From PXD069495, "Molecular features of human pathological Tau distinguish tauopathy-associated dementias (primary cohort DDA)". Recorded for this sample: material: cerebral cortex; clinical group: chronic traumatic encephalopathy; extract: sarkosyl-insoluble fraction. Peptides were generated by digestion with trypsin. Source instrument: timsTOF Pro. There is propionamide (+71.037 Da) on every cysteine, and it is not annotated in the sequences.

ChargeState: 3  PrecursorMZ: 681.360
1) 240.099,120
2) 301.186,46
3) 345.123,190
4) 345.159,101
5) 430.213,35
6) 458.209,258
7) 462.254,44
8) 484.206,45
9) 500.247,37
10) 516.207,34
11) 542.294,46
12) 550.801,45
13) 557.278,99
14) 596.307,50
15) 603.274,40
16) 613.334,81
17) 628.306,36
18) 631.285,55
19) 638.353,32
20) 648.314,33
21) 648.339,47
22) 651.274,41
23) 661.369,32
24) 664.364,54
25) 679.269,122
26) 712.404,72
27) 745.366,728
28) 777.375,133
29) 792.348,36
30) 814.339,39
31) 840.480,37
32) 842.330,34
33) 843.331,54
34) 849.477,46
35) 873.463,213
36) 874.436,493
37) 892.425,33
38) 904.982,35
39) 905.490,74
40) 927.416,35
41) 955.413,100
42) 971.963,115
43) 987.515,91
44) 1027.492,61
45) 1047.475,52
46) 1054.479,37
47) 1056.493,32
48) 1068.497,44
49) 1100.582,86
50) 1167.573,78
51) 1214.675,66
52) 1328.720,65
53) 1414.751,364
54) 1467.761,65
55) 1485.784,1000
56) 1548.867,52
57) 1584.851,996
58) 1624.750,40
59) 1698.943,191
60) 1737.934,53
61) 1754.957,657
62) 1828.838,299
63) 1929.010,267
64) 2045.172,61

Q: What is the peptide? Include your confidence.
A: (+42.01)-ACGLVASNLNLKPGECLR, 0.99

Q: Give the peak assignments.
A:
b3 345.123
internal-CGL 345.159
a4 430.213
b4 458.209
y3 462.254
y9-NH3^2 542.294
y9^2 550.801
b5 557.278
b6 628.306
y5-NH3 631.285
y5 648.314
y11^2 664.364
y6 745.366
y15-H2O^2 840.480
y15^2 849.477
y7 873.463
y9 1100.582
y12 1414.751
y13-H2O 1467.761
y13 1485.784
y14 1584.851
y16-NH3 1737.934
y16 1754.957
y17 1929.010

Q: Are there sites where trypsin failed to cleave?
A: No.

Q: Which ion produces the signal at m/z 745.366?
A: You are looking at y6 at m/z 745.366, which corresponds to the last 6 residues (PGECLR), charge 1+.

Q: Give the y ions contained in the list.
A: y3, y5, y6, y7, y9, y11, y12, y13, y14, y15, y16 and y17.

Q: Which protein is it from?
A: Galectin-1 (LGALS1, P09382), residues 2 to 19.